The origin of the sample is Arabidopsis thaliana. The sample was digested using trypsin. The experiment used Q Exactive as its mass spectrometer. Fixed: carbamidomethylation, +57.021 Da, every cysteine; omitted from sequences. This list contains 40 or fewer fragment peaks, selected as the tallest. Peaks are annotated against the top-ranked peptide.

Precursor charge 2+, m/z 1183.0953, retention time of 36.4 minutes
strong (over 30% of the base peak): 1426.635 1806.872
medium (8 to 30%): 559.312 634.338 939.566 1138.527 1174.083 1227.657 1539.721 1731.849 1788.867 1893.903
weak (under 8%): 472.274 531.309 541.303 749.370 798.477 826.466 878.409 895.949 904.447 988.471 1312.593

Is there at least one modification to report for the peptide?
No, none.

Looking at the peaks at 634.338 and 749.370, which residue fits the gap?
The observed gap, 115.032, agrees with the residue mass of aspartate (D), 115.027.

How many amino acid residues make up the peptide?
Peptide length = 21 residues.

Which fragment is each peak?
y5 634.338, y6 749.370, y7 878.409, y9 1138.527, y11 1312.593, y12 1426.635, y13 1539.721, y16 1806.872, y17 1893.903, b4 472.274, b5 559.312, b8 826.466, b9 939.566, b12 1227.657, b16 1731.849, b17 1788.867, b5-H2O 541.303, a8 798.477, precursor-H2O^2+ 1174.083

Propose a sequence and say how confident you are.
KLTESPGLINSSPYEDGWMIK [99%]

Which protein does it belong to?
Glycine cleavage system H protein 3, mitochondrial (GDH3, Q9LQL0), residues 117 to 137 (other genes whose proteins hold it: 3).

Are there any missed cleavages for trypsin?
1, after K1.